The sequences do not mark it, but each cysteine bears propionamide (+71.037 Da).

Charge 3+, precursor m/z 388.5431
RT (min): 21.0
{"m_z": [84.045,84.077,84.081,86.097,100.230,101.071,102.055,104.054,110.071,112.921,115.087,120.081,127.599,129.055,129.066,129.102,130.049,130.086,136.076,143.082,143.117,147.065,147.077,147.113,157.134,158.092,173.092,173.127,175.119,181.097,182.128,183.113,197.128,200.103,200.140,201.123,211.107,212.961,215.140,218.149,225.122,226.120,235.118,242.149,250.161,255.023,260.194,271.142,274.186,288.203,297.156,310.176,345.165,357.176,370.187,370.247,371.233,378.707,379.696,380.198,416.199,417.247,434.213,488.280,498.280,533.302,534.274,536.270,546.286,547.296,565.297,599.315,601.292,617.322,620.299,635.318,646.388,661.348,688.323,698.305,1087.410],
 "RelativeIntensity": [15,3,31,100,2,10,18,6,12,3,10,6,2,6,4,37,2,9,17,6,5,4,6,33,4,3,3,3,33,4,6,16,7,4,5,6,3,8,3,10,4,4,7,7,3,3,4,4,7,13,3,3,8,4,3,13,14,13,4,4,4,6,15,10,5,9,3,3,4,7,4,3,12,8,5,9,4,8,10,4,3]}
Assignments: 147.113 -> y1, 218.149 -> y2, 417.247 -> y4, 488.280 -> y5, 617.322 -> y6, 235.118 -> b2, 434.213 -> b4, 547.296 -> b5, 129.102 -> y1-18, 130.086 -> y1-17, 200.140 -> y2-18, 201.123 -> y2-17, 599.315 -> y6-18, 345.165 -> b3-18, 416.199 -> b4-18, 271.142 -> AAQ internal, 297.156 -> PQA internal, 84.045 -> immonium E-18, 84.081 -> immonium K-17, 86.097 -> immonium L/I, 101.071 -> immonium Q, 102.055 -> immonium E, 110.071 -> immonium H
Top hit: HPQALEAAQAK (confidence 0.99)
Modifications: none; Chemical formula: C50H82N16O16; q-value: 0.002; Organism: Bos taurus; Order taken from the database: H1-P2, Q3-A4, A8-Q9

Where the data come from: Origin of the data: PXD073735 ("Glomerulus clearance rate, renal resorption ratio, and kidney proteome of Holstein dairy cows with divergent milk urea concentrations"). Sample source (organism): Bos taurus. Protein digestion was performed with trypsin. The instrument used was Q Exactive HF.